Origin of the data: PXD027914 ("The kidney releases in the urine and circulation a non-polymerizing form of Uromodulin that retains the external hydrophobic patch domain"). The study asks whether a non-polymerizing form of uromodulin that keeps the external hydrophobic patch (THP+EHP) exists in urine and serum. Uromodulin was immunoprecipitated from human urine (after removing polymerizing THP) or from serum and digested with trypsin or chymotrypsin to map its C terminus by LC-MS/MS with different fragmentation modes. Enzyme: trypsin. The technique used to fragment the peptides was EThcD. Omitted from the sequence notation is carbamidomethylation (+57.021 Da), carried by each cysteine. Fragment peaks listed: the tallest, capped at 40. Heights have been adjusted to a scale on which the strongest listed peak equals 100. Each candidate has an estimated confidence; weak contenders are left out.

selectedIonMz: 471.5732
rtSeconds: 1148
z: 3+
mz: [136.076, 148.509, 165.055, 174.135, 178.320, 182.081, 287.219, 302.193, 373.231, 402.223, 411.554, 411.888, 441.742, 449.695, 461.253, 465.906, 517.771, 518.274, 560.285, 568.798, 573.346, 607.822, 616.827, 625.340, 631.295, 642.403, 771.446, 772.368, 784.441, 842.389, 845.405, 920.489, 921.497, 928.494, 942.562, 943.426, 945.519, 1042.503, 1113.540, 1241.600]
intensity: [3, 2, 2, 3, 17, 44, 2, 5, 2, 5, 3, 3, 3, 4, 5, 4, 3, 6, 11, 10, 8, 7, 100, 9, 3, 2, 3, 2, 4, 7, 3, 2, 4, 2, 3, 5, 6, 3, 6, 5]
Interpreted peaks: [(1113.540, "y9"), (465.906, "p-NH3+++")]
Likeliest peptide: EGLHDLHLEHGR
Posterior probability: 60%
Also possible: none in contention
Neutral mass: 1411.698 Da